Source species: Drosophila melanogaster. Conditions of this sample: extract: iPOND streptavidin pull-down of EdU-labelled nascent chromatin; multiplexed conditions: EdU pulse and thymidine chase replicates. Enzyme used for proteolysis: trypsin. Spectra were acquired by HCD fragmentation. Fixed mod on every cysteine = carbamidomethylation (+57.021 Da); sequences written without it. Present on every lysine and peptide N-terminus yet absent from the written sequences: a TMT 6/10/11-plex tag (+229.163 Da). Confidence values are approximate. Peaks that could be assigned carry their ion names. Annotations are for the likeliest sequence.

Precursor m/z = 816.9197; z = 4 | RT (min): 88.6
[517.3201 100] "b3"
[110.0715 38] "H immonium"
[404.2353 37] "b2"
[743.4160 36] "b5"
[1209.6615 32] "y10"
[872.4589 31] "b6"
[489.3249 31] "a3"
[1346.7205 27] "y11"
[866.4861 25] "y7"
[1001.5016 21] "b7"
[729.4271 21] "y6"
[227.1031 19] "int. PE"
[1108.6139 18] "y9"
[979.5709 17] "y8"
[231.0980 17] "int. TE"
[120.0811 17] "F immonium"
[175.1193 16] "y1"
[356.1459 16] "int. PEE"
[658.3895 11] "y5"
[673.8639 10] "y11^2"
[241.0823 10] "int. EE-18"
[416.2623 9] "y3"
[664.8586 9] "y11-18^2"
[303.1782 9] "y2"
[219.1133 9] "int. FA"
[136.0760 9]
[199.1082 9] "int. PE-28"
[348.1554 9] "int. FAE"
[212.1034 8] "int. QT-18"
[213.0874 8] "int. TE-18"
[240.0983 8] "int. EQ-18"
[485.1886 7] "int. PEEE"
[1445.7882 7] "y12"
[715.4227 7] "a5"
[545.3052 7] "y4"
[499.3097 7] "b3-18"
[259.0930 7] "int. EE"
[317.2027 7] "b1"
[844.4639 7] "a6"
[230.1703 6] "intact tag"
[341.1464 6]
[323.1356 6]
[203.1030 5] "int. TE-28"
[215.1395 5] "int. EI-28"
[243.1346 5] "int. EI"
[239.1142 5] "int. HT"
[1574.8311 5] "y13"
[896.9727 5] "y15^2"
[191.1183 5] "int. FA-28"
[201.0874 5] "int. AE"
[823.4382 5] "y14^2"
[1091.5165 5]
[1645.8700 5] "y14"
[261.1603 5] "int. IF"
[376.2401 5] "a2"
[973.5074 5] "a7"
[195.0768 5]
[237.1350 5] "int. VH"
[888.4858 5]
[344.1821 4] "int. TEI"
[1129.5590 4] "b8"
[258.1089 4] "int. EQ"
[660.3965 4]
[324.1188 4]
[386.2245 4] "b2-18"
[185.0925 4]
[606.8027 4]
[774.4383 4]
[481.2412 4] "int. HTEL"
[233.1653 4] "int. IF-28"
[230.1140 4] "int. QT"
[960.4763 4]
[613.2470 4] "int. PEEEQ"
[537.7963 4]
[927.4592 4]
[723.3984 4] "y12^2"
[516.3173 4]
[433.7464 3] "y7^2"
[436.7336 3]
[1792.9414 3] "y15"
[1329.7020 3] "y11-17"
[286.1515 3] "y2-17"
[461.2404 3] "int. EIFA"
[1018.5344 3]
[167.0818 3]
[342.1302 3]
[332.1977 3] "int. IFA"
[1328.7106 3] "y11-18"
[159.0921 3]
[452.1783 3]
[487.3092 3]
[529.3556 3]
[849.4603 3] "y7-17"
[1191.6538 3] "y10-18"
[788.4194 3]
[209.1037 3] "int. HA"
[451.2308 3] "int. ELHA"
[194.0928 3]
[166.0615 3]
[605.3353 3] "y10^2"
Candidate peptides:
  SSIPEEEQTEIFAEVHTELHALELQR - high, 99%
PTMs: only the fixed ones
Calculated monoisotopic mass: 3263.6513 Da
Taxon: Drosophila melanogaster
Measured neutral mass: 3263.650 Da
Residues whose order the peaks leave open: P4-E5, T9-I11